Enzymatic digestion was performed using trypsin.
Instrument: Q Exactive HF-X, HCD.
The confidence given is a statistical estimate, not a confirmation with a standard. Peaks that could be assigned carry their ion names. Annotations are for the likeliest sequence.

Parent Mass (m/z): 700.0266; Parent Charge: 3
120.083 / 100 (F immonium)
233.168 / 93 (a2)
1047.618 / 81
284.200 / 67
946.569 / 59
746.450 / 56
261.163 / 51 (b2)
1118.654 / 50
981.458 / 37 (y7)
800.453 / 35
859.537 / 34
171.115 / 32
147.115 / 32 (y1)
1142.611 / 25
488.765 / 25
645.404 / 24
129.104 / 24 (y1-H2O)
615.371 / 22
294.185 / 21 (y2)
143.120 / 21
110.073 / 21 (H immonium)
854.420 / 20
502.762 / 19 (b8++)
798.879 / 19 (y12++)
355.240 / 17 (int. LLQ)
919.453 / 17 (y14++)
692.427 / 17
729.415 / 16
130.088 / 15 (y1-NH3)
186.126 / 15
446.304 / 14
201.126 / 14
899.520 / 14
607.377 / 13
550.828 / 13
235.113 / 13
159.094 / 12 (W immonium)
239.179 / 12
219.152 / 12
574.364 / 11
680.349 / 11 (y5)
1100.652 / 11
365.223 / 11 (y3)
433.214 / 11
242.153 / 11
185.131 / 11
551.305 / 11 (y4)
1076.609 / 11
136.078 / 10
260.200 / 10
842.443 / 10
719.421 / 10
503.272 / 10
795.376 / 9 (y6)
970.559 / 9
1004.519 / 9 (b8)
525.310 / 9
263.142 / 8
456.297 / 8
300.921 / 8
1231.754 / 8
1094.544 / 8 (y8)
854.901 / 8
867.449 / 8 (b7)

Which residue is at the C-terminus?
That is lysine (K).

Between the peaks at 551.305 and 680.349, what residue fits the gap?
For a gap of 129.044, the match is glutamate (E), with residue mass 129.043.

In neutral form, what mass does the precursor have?
The neutral mass is 2097.058 Da, from (m/z − 1.00728) × 3.

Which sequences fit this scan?
- FLLQHNNHIWDEWAFK (secure, 99%)

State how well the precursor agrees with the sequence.
From the calculated m/z, 700.0146, an error of +17.1 ppm follows.

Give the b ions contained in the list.
b2, b7 and b8.

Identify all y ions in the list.
y1, y2, y3, y4, y5, y6, y7, y8, y12 and y14.

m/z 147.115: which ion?
You are looking at y1 at m/z 147.115, which corresponds to the last residue (K), charge 1+.